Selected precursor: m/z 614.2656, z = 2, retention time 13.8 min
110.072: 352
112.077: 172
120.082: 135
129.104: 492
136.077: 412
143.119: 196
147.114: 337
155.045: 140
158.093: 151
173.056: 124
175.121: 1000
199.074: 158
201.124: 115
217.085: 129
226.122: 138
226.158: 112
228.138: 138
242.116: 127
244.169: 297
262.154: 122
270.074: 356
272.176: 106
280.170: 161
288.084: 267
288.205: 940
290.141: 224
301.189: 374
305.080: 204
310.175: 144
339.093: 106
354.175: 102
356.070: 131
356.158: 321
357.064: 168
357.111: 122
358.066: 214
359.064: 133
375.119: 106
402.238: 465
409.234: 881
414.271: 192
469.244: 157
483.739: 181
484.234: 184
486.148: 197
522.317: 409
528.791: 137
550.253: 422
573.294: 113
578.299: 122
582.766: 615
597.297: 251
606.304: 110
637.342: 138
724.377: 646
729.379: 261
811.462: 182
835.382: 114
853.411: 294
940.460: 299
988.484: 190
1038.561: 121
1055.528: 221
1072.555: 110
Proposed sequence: (+27.99)-GSDSESDLPHR
Match probability: 65%
Other possibilities: GS(+27.99)DSESDLPHR - 20%
Positional isomers that this scan does not fully resolve.
From protein: LIM and calponin homology domains-containing protein 1 (LIMCH1, Q9UPQ0)
Location: 230-240
Neutral mass: 1226.517 Da
Labelled peaks, taking the likeliest candidate:
m/z 175.12: y1
m/z 409.23: y3
m/z 522.32: y4
m/z 637.34: y5
m/z 724.38: y6
m/z 853.41: y7
m/z 940.46: y8
m/z 173.06: b2
m/z 288.08: b3
m/z 375.12: b4
m/z 158.09: y1-17
m/z 310.18: y5-18(2+)
m/z 354.18: y6-17(2+)
m/z 155.05: b2-18
m/z 270.07: b3-18
m/z 357.11: b4-18
m/z 486.15: b5-18
m/z 110.07: imm. H

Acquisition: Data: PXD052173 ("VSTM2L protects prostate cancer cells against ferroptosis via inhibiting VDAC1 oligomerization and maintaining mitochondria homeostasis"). Species sampled: Homo sapiens. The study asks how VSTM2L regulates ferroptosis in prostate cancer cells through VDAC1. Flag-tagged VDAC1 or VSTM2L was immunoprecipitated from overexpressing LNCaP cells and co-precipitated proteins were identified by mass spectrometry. Digested with trypsin. These are HCD spectra acquired on Q Exactive HF.